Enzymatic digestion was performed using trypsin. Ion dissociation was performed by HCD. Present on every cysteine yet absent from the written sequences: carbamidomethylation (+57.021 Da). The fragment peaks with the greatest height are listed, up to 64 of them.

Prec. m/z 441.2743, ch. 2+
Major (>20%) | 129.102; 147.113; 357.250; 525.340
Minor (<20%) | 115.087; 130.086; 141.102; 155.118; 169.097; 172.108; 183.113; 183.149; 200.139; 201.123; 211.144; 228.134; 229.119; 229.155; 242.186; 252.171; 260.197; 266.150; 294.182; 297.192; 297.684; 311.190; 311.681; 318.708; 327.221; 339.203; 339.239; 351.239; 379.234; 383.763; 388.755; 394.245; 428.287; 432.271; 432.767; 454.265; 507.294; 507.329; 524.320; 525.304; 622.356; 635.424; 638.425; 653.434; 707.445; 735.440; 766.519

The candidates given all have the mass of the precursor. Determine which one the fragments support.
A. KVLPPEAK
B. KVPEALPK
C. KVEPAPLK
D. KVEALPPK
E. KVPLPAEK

C; KVEPAPLK. Matched b and y ions: 2 for A, 6 for B, 10 for C, 3 for D and 2 for E.

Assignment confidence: confident
Fragment assignments:
mz,ion
129.102,y1-18
130.086,y1-17
141.102,internal PA-28
147.113,y1
169.097,internal PA
201.123,internal VE-28
211.144,b2-17
229.119,internal VE
242.186,y2-18
260.197,y2
266.150,internal PAP
311.681,b6^2
339.203,b3-18
339.239,y3-18
357.250,y3
379.234,internal PAPL
428.287,y4
432.271,precursor-18^2
432.767,precursor-17^2
454.265,b4
507.294,b5-18
525.304,b5
525.340,y5
622.356,b6
707.445,a7
735.440,b7